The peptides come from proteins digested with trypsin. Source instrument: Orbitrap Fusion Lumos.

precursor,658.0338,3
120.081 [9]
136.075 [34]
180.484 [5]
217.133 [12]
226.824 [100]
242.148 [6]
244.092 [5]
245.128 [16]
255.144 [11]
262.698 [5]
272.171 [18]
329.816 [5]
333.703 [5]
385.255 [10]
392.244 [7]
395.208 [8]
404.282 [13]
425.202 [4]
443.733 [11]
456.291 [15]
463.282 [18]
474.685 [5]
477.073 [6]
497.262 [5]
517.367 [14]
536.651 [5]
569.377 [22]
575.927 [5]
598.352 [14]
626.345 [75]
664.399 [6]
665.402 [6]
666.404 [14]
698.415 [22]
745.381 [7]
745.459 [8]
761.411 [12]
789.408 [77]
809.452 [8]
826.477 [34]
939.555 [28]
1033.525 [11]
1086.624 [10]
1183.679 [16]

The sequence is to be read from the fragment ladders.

The 3+ precursor ion, m/z 658.0338, has neutral mass 1971.080 Da.

The y series goes from the C-terminus, and its starting value is water plus a proton (19.018):
y2 272.171: +253.153 = possibly P + R
y3 385.255: +113.084 = L/I
y4 456.291: +71.036 = A
y5 569.377: +113.086 = L/I
y6 698.415: +129.038 = E
y7 826.477: +128.062 = Q
y8 939.555: +113.078 = L/I
y9 1086.624: +147.069 = F
y10 1183.679: +97.055 = P
Gap from the last y ion to MH+: 788.41 = residues not identified by this step

b series, read from the N-terminus, starting from a proton (1.007):
b1 392.244: +391.237 = S with the terminal +304.21
b2 463.282: +71.038 = A
b3 626.345: +163.063 = Y
b4 789.408: +163.063 = Y
b6 1033.525: +244.117 = possibly F + P, or L/I + M

Partial sequence: (tmtpro)-SAYYPFLQELAL[253.153]. L stands for leucine or isoleucine, which have the same mass.

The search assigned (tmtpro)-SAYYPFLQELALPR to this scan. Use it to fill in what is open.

253.153 = PR (calculated 253.154)
Whole peptide: calculated 1971.079 Da, measured 1971.080.

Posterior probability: 99%
Fragment matches:
120.081  imm(F)
136.075  imm(Y)
217.133  int PF-CO
242.148  int LQ
245.128  int PF
255.144  y2-NH3
272.171  y2
385.255  y3
392.244  b1
456.291  y4
463.282  b2
569.377  y5
598.352  a3
626.345  b3
698.415  y6
761.411  a4
789.408  b4
809.452  y7-NH3
826.477  y7
939.555  y8
1033.525  b6
1086.624  y9
1183.679  y10